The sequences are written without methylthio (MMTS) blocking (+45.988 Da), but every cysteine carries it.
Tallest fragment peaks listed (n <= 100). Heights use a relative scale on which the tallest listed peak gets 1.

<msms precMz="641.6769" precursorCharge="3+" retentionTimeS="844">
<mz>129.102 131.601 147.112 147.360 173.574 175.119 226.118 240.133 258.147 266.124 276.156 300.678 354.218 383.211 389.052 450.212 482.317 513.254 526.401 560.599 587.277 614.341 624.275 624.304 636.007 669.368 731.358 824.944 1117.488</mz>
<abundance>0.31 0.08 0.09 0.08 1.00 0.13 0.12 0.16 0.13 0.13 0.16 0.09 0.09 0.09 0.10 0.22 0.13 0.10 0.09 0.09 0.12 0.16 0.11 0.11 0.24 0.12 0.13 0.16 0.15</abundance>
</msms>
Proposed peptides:
#1 KPQKPVKEEQSGPVDEK, 90%
Modifications: none; Molecular formula: C83H139N23O29; Mass error: -1.1 ppm; Explained intensity: 31%; Organism: Mus musculus; Neutral mass: 1922.009 Da
Annotated peaks:
* 129.102 = y1-H2O
* 147.112 = y1
* 258.147 = y2-H2O
* 276.156 = y2
* 354.218 = b3
* 482.317 = b4
* 636.007 = prec-NH3^3
* 731.358 = y7
* 1117.488 = y10

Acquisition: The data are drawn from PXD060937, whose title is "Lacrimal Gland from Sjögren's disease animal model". The analysed material came from Mus musculus. Protease used: trypsin. MS2 spectra: HCD, acquired on Orbitrap Fusion ETD.